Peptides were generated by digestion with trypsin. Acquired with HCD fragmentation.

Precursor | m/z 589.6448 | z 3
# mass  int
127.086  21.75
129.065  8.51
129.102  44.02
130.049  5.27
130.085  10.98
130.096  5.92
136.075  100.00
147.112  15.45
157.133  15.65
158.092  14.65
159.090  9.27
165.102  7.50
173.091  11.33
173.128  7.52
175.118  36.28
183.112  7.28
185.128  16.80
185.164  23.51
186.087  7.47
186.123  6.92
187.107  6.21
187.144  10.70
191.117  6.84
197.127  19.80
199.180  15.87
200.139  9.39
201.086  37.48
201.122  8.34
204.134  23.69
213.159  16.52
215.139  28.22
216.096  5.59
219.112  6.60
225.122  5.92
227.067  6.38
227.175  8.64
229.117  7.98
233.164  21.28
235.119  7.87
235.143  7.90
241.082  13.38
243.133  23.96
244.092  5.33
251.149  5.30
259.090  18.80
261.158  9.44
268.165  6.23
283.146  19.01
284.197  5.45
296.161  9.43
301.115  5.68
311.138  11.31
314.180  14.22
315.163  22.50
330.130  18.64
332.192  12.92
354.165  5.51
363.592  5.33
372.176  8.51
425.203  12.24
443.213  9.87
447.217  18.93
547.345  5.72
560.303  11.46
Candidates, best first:
1. ELAEELLVYFIDQGK [0.99]
Elemental formula: C82H127N17O26
Calculated monoisotopic mass: 1765.9138 Da
Error: -0.7 ppm
Measured neutral mass: 1765.913 Da
Residues whose order the peaks leave open: E1-L2, A3-E4, E5-F10
Assignments: 147.112 (y1 +K) | 204.134 (y2 +G) | 332.192 (y3 +Q) | 447.217 (y4 +D) | 560.303 (y5 +I) | 243.133 (b2 +EL) | 443.213 (b4 +AE) | 129.102 (y1-H2O) | 130.085 (y1-NH3) | 186.123 (y2-H2O) | 187.107 (y2-NH3) | 314.180 (y3-H2O) | 315.163 (y3-NH3) | 225.122 (b2-H2O) | 296.161 (b3-H2O) | 425.203 (b4-H2O) | 215.139 (a2) | 301.115 (int(DQG)) | 330.130 (int(AEE)) | 354.165 (int(EEL-H2O)) | 372.176 (int(EEL)) | 136.075 (immonium Y)